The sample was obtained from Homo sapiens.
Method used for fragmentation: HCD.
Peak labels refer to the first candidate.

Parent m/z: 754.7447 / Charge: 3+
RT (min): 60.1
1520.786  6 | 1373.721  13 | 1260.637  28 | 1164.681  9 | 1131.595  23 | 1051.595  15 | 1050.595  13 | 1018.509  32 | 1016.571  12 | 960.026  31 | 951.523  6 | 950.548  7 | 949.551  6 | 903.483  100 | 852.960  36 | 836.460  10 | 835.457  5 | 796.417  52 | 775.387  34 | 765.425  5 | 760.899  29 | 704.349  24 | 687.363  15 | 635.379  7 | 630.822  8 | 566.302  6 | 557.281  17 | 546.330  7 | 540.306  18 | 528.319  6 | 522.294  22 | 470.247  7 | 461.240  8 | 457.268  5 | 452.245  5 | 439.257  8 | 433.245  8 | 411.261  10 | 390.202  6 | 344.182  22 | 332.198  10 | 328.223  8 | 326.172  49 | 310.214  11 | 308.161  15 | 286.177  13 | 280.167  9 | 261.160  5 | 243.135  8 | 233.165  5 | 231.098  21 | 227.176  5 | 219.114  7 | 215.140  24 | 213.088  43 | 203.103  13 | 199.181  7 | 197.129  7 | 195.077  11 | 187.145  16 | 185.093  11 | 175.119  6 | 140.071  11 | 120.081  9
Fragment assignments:
120.081: imm(F)
175.119: y1
187.145: TL-CO internal
197.129: TL-H2O internal
199.181: LL-CO internal
203.103: a2
213.088: b2-H2O
215.140: TL internal
219.114: AF internal
227.176: LL internal
231.098: b2
233.165: FL-CO internal
243.135: LE internal
261.160: FL internal
286.177: TLA internal
310.214: TLL-H2O internal
326.172: b3-H2O
328.223: TLL internal
332.198: LAF internal
344.182: b3
390.202: FLE internal
433.245: TLAF internal
439.257: b4-H2O
452.245: y8²⁺
457.268: b4
461.240: AFLE internal
470.247: y4
540.306: b5-H2O
557.281: y5
566.302: y10²⁺
630.822: y11²⁺
687.363: y12²⁺
704.349: y6
760.899: y13²⁺
775.387: y7
796.417: y14²⁺
852.960: y15²⁺
903.483: y8
960.026: y17²⁺
1016.571: y18²⁺
1018.509: y9
1131.595: y10
1260.637: y11
1373.721: y12
1520.786: y13
Proposed sequence: ETLLTLAFLEIDKAFSSHAR, probability 0.99
PTMs: none
Molecular formula: C103H164N26O31
Calculated mass: 2261.2056 Da
Error: +3.0 ppm
Intensity explained: 82%
Protein: Protein phosphatase Mn(2+)-dependent 1K (PPM1K, Q8N3J5)
Protein's organism: Homo sapiens
Order not fixed by the main ion series: E1-T2, S17-A19